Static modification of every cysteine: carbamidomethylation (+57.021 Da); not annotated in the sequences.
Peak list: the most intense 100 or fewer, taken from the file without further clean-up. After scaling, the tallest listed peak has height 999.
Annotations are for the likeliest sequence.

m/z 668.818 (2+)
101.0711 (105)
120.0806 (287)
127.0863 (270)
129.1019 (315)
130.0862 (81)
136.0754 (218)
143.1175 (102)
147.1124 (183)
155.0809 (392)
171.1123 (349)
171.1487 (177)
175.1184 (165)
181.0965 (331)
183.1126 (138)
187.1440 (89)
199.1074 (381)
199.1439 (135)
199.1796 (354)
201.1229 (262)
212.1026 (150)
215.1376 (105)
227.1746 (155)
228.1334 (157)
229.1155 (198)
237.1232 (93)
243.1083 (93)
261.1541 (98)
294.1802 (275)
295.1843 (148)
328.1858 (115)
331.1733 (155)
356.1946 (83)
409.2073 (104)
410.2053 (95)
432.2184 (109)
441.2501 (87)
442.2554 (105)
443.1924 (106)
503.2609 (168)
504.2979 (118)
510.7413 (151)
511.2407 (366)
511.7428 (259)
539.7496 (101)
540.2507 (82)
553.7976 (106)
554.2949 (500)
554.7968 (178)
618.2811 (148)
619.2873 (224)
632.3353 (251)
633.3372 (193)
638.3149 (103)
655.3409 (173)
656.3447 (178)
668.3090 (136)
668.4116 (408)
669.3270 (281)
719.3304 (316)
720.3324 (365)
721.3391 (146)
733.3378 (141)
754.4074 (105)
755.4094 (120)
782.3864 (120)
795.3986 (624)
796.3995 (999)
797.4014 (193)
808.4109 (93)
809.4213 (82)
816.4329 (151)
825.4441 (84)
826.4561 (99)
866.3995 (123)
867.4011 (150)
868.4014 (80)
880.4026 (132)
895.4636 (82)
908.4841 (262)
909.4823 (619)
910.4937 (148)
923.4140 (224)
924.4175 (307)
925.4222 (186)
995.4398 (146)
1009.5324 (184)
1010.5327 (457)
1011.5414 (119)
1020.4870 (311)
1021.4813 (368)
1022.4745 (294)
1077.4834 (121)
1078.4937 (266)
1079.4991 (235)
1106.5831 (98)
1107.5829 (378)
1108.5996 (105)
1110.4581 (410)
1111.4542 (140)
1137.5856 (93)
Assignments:
1110.4581  y9
199.1796  a2
120.0806  immonium F
175.1184  y1
227.1746  b2
995.4398  y8
733.3378  y6
1111.4542  y9 M+1
880.4026  y7
Top candidate: LLDDFNCGLNR (prob. 90%)
Mods: only the fixed ones; Theoretical neutral mass: 1335.6241 Da; Matched intensity: 9%; Bond coverage: 5 of 10; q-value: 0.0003; Neutral mass: 1335.621 Da
Probably mixed in: LDPTIYESIQR (2+), giving b2 229.1155, y5 632.3353, y6 795.3986, y7 908.4841, y8 1009.5324, y9 1106.5831

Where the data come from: The protease used was trypsin. Acquired with HCD fragmentation.